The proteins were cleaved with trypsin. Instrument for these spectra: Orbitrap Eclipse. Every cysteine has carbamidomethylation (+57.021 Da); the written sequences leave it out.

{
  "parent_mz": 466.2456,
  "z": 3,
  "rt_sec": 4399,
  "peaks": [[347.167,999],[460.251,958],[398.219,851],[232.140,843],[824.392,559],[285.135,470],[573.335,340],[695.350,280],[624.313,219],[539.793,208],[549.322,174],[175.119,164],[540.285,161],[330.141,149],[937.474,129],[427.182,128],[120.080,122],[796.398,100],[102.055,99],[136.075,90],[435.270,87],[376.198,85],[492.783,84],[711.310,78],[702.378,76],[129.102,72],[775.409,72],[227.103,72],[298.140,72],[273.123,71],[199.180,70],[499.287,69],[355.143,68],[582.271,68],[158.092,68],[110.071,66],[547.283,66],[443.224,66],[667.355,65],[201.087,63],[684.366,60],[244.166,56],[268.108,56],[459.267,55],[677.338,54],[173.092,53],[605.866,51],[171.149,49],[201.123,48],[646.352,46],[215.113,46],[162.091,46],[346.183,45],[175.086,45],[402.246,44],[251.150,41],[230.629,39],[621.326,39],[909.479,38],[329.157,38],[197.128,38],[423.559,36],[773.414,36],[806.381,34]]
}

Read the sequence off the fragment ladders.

The precursor at m/z 466.2456 with charge 3+ has a neutral mass of 1395.715 Da.

Here is the y series, read from the C-terminus and starting from water plus a proton (19.018):
y1 175.119: +156.101 = R
y2 232.140: +57.021 = G
y3 347.167: +115.027 = perhaps D
y4 460.251: +113.084 = L/I
y5 573.335: +113.084 = L/I
y6 702.378: +129.043 = E
y7 773.414: +71.036 = A
Final y -> MH+: 623.31 = unidentified residues

b ladder from the N-terminus, baseline proton = 1.007:
b2 285.135: +284.128 = tentatively F + H, order unknown
b3 398.219: +113.084 = L/I
b5 624.313: +226.094 = tentatively E + P, order unknown
b6 695.350: +71.037 = A
b7 824.392: +129.042 = E
b8 937.474: +113.082 = L/I

From these steps alone: <gap 284.128>L<gap 226.094>AELL<gap 115.027>GR. I and L are not distinguished.

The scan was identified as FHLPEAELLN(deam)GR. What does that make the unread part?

- FH: calculated 284.127, observed 284.128
- PE: calculated 226.095, observed 226.094
- N(deam): calculated 115.027, observed 115.027
Total: 1395.715 Da calculated, 1395.715 Da from the precursor.

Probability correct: 99%
Interpreted peaks:
mz,ion
102.06,E immonium
110.07,H immonium
120.08,F immonium
158.09,y1-NH3
173.09,int(EA-CO)
175.12,y1
201.09,int(EA)
215.11,y2-NH3
227.10,int(PE)
230.63,y4^2+
232.14,y2
251.15,int(HL)
285.14,b2
298.14,int(PEA)
329.16,y3-H2O
330.14,y3-NH3
347.17,y3
398.22,b3
427.18,int(PEAE)
443.22,y4-NH3
460.25,y4
573.34,y5
624.31,b5
667.36,a6
677.34,b6-H2O
684.37,y6-H2O
695.35,b6
702.38,y6
773.41,y7
796.40,a7
806.38,b7-H2O
824.39,b7
909.48,a8
937.47,b8